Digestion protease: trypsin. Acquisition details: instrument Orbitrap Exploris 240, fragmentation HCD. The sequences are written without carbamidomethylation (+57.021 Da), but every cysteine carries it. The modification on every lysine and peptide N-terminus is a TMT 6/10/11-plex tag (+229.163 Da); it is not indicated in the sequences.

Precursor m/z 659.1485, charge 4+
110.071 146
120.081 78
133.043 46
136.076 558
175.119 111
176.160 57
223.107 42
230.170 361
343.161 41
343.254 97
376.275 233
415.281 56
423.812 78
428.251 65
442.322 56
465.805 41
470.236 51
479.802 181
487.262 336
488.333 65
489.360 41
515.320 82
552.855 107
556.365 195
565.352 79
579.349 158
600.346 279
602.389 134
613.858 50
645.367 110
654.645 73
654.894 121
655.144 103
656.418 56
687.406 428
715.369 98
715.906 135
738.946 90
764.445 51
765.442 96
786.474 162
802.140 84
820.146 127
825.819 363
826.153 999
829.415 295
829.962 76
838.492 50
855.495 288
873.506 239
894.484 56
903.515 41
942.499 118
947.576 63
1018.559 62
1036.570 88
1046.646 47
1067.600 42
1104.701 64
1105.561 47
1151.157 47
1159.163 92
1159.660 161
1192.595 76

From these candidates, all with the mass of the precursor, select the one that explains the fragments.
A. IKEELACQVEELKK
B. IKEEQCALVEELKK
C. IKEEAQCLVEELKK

Candidate C. Totals of matched b and y ions: 16 for A, 16 for B and 18 for C.

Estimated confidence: 0.98
Peak identities:
m/z 133.043: immonium C(cam)
m/z 230.170: tag ion
m/z 343.254: b1
m/z 376.275: y1
m/z 415.281: b3(2+)
m/z 423.812: y3(2+)
m/z 479.802: b4(2+)
m/z 488.333: y4(2+)
m/z 515.320: b5(2+)
m/z 552.855: y5(2+)
m/z 579.349: b6(2+)
m/z 602.389: y6(2+)
m/z 654.645: prec-H2O(4+)
m/z 654.894: prec-NH3(4+)
m/z 655.144: prec-NH3(4+)+i
m/z 715.906: b8(2+)
m/z 738.946: y8(2+)
m/z 764.445: y13(3+)
m/z 765.442: b9(2+)
m/z 829.962: b10(2+)
m/z 838.492: y10(2+)
m/z 894.484: b11(2+)
m/z 1104.701: y5
Looks chimeric with: LVGGMVSYLNDLPSQR, 3+, precursor 660.03. Ions: y1 175.119, b2 442.322, y4 487.262, b4 556.365, y5 600.346, b5 687.406, y6 715.369, b6 786.474, y7 829.415, b7 873.506, y8 942.499, b8 1036.570, y9 1105.561, y10 1192.595